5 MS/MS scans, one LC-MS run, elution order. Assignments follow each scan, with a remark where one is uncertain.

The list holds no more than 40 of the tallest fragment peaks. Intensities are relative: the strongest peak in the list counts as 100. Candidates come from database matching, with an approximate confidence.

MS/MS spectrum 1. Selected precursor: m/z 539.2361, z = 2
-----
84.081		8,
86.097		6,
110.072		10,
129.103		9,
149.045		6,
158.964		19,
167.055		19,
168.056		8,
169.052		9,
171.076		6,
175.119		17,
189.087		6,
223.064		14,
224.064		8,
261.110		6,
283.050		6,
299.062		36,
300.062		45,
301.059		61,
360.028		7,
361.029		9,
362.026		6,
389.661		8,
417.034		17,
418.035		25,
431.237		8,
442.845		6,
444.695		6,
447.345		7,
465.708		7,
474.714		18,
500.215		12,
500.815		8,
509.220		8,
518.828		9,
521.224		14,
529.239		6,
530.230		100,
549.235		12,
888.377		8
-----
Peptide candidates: unidentified

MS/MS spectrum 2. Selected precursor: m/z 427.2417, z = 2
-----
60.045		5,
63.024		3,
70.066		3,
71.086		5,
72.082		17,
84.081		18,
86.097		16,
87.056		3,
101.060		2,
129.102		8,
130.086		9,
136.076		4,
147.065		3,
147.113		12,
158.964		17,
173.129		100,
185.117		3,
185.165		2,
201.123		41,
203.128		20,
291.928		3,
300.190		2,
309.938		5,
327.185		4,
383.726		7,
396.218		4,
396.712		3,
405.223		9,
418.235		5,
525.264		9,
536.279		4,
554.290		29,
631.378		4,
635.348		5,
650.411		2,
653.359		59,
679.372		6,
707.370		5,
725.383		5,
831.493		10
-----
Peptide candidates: no reliable match

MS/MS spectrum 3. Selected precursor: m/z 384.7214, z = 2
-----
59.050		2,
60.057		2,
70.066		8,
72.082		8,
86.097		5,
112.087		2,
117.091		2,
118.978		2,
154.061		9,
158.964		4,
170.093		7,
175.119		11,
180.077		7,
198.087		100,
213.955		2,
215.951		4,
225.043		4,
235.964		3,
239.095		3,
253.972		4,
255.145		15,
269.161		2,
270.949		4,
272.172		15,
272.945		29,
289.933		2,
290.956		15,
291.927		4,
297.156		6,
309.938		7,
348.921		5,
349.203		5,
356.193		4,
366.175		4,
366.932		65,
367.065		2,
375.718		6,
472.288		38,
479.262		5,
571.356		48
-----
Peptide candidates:
  APQSIPR - low
Peaks accounted for: 70.066 imm. P | 86.097 imm. L/I | 112.087 imm. R-NH3 | 175.119 y1 | 255.145 y2-NH3 | 269.161 a3 | 272.172 y2 | 297.156 b3 | 349.203 y6++ | 366.175 b4-H2O | 375.718 precursor-H2O++ | 472.288 y4 | 479.262 b5-H2O

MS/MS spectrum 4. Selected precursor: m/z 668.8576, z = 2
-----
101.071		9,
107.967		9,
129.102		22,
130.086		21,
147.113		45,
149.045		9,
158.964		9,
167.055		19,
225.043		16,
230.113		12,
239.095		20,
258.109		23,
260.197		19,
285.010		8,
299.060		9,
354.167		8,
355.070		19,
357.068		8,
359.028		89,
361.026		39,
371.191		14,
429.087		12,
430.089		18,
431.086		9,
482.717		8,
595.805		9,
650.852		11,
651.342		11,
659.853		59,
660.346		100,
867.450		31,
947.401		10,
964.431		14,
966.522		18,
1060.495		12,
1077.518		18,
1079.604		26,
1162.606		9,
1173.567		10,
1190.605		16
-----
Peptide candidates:
  QELVTQNELLK and a sodium ion in place of a proton (+21.982 Da), position not fixed by the fragments - fairly high
Taxon: Homo sapiens
Peaks accounted for: 101.071 a1 | 129.102 y1-H2O | 130.086 y1-NH3 | 147.113 y1 | 230.113 a2 | 258.109 b2 | 260.197 y2 | 354.167 b3-NH3 | 371.191 b3 | 659.853 precursor-H2O++ | 660.346 precursor-NH3++ | 867.450 y7 | 947.401 b8-NH3 | 964.431 b8 | 966.522 y8 | 1060.495 b9-NH3 | 1077.518 b9 | 1079.604 y9 | 1162.606 a10 | 1173.567 b10-NH3 | 1190.605 b10

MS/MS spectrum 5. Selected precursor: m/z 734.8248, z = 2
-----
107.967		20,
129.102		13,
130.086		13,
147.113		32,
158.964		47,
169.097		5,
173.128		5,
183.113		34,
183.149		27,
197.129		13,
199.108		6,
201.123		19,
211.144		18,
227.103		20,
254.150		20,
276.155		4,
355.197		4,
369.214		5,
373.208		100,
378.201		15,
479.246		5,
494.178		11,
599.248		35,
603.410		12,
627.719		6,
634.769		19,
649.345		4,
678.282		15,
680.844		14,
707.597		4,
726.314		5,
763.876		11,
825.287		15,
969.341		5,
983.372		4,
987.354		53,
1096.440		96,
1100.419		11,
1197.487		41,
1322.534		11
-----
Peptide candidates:
  LSAPLPSSC[Methylthio]GDPEK plus a sodium ion in place of a proton (+21.982 Da), site not determined - low
Peaks accounted for: 129.102 y1-H2O | 130.086 y1-NH3 | 147.113 y1 | 169.097 int. AP | 173.128 a2 | 183.113 b2-H2O | 183.149 int. PL-CO | 199.108 int. PE-CO | 201.123 b2 | 211.144 int. PL | 227.103 int. PE | 254.150 b3-H2O | 276.155 y2 | 355.197 y3-H2O | 369.214 b4 | 373.208 y3 | 494.178 y9++ | 599.248 y11++ | 634.769 y12++ | 678.282 y13++ | 726.314 precursor-NH3++ | 969.341 y9-H2O | 987.354 y9 | 1096.440 b11 | 1197.487 y11 | 1322.534 b13

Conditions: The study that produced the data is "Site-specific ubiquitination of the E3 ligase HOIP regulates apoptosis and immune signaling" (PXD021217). The sample comes from Homo sapiens. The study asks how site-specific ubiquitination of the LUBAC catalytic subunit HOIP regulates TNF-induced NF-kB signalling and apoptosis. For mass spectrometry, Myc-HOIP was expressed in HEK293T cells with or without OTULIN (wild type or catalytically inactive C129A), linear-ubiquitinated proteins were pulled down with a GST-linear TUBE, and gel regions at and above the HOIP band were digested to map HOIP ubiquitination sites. Sample details: strain: HEK293T; material: cells; extract: GST-linear TUBE pulldown, in-gel tryptic digest. Cleaved with trypsin. The mass spectrometer used was Q Exactive, with HCD as the fragmentation method.